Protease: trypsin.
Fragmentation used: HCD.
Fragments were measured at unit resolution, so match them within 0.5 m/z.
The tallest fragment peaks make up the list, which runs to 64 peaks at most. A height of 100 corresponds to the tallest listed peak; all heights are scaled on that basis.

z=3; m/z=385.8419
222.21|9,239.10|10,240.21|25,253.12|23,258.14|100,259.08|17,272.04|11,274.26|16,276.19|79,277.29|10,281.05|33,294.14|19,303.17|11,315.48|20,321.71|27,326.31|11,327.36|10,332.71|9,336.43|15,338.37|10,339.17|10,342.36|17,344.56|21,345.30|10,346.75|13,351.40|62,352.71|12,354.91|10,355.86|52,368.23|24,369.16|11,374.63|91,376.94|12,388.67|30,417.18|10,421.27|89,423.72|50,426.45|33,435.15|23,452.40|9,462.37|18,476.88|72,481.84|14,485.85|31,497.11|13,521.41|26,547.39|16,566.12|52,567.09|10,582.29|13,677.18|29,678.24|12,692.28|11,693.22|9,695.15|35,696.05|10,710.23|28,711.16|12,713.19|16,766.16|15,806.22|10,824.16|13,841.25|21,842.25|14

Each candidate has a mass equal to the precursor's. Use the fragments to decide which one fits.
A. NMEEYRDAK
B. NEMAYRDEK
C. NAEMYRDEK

Candidate C. Matched fragment ions of the b and y series: 3 for A, 6 for B and 10 for C.

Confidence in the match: confident
Peak assignments:
y6 2+	421.27
y2	276.19
y5 2+	355.86
y7 2+	485.85
y5	710.23
y8 2+	521.41
y6	841.25
y4 2+	274.26
y4	547.39
y6 13C	842.25
y5 13C	711.16